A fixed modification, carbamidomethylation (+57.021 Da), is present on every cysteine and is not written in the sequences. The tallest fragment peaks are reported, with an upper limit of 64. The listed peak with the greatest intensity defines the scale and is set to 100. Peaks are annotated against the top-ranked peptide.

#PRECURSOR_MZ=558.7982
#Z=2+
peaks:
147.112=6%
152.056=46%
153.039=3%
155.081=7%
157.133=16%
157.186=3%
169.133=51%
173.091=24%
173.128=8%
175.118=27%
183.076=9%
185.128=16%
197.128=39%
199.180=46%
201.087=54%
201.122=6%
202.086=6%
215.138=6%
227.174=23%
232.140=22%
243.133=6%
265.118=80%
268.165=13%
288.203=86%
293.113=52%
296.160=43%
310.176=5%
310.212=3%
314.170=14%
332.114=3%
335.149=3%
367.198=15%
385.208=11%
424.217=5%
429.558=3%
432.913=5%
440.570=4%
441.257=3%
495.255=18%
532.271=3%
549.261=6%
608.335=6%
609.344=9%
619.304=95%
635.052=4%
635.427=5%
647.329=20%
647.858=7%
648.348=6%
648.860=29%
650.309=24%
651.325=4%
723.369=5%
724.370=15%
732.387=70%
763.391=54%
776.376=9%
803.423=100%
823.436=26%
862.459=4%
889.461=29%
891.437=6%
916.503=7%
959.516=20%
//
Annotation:
m/z 157.133: int AI-CO
m/z 173.091: a2
m/z 173.128: int LS-CO
m/z 175.118: y1
m/z 183.076: b2-H2O
m/z 185.128: int AI
m/z 201.087: b2
m/z 201.122: int LS
m/z 288.203: y2
m/z 296.160: b3-H2O
m/z 314.170: b3
m/z 367.198: b4-H2O
m/z 385.208: b4
m/z 532.271: y4
m/z 619.304: y5
m/z 732.387: y6
m/z 803.423: y7
m/z 916.503: y8
Leading candidate: EAIALSEDIR
Confidence: 0.99
Not ruled out: -
PTMs: none; Error: -0.4 ppm; Intensity explained: 45%; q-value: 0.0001; Measured neutral mass: 1115.582 Da

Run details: This sample is of Caenorhabditis elegans origin. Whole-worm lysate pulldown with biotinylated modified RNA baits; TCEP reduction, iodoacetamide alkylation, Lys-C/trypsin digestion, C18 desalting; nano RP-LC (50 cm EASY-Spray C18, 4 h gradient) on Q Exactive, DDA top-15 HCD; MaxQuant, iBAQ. Experimental condition: material: whole worm lysate, RNA bait pulldown; time: gravid adult; medium: NGM plates with E. coli HB101. Peptides were generated by digestion with trypsin. The peptides were measured on Q Exactive. Multiply charged fragments may be listed at their singly charged m/z, since the data were charge-deconvoluted.